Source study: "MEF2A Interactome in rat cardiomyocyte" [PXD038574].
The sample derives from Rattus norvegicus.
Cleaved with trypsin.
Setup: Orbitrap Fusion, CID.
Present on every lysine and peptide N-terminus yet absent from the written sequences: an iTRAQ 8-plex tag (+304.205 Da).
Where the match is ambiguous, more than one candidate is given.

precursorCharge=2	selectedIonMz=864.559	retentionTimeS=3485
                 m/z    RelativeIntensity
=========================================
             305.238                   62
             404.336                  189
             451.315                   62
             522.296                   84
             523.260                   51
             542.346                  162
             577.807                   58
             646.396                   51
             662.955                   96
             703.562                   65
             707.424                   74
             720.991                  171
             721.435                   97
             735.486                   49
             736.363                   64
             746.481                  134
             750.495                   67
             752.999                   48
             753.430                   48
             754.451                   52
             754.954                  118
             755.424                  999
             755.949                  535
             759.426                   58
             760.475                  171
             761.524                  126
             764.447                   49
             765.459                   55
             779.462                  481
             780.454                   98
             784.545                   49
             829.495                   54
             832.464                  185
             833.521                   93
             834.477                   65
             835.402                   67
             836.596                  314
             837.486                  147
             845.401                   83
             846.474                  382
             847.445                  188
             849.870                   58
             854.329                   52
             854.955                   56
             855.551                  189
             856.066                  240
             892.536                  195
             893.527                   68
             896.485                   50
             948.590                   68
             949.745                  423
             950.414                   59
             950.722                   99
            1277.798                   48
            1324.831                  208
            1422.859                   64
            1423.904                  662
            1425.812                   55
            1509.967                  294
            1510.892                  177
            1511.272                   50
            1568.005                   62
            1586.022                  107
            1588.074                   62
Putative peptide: VKLPSGSK
Probability: 99%
Alternative assignments: n/a
Explained intensity: 11%; Observed mass: 1727.103 Da
Fragment matches: 451.315 (y1); 855.551 (precursor-H2O++); 856.066 (precursor-H2O++ iso1); 892.536 (y6); 893.527 (y6 iso1); 1277.798 (b7); 1324.831 (y7)